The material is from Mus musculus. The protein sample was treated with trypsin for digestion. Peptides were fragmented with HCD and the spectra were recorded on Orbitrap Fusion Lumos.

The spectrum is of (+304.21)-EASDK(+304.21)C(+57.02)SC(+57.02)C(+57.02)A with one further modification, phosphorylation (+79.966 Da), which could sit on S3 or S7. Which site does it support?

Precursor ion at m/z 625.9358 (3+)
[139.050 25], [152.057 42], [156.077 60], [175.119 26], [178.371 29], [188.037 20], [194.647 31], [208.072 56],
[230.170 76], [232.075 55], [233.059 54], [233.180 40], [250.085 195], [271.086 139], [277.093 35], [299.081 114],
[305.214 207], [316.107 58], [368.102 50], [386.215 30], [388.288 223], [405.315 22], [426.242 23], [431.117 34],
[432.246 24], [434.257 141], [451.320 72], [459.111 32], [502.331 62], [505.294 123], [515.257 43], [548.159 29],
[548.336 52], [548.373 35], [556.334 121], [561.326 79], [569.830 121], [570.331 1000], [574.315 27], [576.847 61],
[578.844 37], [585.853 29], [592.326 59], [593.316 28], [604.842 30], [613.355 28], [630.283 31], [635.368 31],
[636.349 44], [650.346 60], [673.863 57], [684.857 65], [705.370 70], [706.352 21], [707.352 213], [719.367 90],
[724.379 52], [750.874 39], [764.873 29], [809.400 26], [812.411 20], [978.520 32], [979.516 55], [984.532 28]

Localization to S7 is in line with b(5)++ at 570.331, b(6)++ at 650.346 and b(4) at 707.352; localization to S3 is not. S7 bears the modification, and the peptide is (+304.21)-EASDK(+304.21)C(+57.02)S(+79.97)C(+57.02)C(+57.02)A.

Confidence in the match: 0.99
Fragment matches: 250.09 is y(2), 434.26 is b(1), 505.29 is b(2), 592.33 is b(3), 707.35 is b(4), 570.33 is b(5)++, 650.35 is b(6)++, 232.08 is y(2)-H2O, 574.32 is b(3)-H2O, 561.33 is b(5)-H2O++, 684.86 is b(7)-H3PO4++, 764.87 is b(8)-H3PO4++, 548.34 is DK(+304.21) internal, 635.37 is SDK(+304.21) internal, 305.21 is cleaved tag